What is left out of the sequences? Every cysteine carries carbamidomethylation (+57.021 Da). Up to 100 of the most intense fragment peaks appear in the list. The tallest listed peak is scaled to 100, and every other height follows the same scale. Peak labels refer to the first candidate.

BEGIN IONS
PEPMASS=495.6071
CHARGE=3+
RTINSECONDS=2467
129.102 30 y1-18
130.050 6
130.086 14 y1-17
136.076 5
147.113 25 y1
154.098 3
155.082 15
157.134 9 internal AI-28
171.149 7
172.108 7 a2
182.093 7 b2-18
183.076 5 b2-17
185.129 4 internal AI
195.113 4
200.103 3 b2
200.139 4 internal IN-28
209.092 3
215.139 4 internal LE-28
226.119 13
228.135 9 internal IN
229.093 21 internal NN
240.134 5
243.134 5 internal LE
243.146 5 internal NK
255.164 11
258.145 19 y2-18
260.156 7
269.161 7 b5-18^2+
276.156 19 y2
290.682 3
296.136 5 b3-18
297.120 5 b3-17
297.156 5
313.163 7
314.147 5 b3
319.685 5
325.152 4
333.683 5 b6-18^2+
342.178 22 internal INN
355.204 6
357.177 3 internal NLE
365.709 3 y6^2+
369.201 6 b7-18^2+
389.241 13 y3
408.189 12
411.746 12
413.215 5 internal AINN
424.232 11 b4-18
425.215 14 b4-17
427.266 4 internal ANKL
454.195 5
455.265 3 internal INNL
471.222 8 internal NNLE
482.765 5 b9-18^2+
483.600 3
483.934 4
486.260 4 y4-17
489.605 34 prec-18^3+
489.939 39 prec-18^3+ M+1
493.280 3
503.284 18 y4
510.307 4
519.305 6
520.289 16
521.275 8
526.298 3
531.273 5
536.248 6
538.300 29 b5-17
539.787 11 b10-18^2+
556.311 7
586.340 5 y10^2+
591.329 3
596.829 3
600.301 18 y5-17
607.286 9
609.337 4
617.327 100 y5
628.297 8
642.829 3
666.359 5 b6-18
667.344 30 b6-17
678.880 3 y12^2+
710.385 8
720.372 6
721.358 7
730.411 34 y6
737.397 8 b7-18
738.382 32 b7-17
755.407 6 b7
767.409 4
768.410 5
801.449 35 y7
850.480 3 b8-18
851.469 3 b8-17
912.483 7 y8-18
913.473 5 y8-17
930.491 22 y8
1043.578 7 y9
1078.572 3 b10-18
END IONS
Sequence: QANKLEAINNLEK, probability 99%
PTMs: none | Formula: C63H109N19O22 | Calculated monoisotopic mass: 1483.7995 Da | Precursor mass error: +0.0 ppm | Share of listed intensity explained: 75% | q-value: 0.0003 | Organism: Plasmodium berghei | Neutral mass: 1483.799 Da | Stretches of unproven order: none

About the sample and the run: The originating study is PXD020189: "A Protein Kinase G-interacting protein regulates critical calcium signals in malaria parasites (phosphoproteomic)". The sample was taken from Plasmodium berghei ANKA. Proteins separated by SDS-PAGE, 180-220 kDa band excised, in-gel trypsin digestion, TiO2 then Fe-NTA phosphopeptide enrichment; nanoLC C18 90 min gradient, Orbitrap Fusion Lumos DDA with HCD. Recorded for this sample: strain: ANKA. enzyme=trypsin. Mass spectrometer: Orbitrap Fusion Lumos.